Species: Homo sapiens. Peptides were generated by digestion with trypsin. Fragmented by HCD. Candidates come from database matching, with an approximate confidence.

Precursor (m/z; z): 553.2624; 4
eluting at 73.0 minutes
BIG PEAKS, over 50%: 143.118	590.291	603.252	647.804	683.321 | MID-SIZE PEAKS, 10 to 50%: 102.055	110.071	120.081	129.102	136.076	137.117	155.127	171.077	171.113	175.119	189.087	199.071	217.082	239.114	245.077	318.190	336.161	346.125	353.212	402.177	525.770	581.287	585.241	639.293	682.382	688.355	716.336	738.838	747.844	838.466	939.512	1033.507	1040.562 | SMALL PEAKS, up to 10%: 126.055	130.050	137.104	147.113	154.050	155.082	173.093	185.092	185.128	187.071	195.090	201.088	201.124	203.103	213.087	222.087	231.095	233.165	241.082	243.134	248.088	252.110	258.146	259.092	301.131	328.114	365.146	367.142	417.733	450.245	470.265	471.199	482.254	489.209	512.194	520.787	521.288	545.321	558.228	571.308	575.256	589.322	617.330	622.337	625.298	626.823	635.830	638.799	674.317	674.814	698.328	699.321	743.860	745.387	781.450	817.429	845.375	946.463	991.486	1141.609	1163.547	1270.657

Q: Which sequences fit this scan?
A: THYSNIEAN[Deamidated]ESEEVRQFR
Confidence in the match: 99%

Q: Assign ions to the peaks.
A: 683.321 (y11++); 590.291 (y9++); 647.804 (y10++); 603.252 (b5); 525.770 (y8++); 217.082 (ES internal); 102.055 (imm E); 239.114 (b2); 189.087 (ES-CO internal); 716.336 (b6); 136.076 (imm Y); 402.177 (b3); 585.241 (b5-H2O); 175.119 (y1); 120.081 (imm F); 747.844 (y12++); 738.838 (y12-H2O++); 110.071 (imm H); 353.212 (y5++); 581.287 (y9-H2O++); 346.125 (ESE internal); 639.293 (y10-NH3++); 1033.507 (y8-NH3); 199.071 (ES-H2O internal); 245.077 (N[Deamidated]E internal); 817.429 (y6-NH3); 417.733 (y6++); 589.322 (y4-NH3); 450.245 (y3); 674.814 (y11-NH3++); 489.209 (b4); 674.317 (y11-H2O++); 187.071 (AN[Deamidated] internal); 575.256 (a5); 845.375 (b7); 259.092 (EE internal); 698.328 (b6-H2O); 638.799 (y10-H2O++); 241.082 (EE-H2O internal); 471.199 (b4-H2O); 231.095 (EE-CO internal); 173.093 (EA-CO internal); 328.114 (ESE-H2O internal); 482.254 (y7++); 243.134 (IE internal); 365.146 (YSN internal); 301.131 (HY internal); 201.088 (EA internal)

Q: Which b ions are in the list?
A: b2, b3, b4, b5, b6 and b7.

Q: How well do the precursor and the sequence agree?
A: The m/z calculates to 553.2582, so the error is +7.6 ppm.

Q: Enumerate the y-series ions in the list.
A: y1, y3, y5, y6, y7, y8, y9, y10, y11 and y12.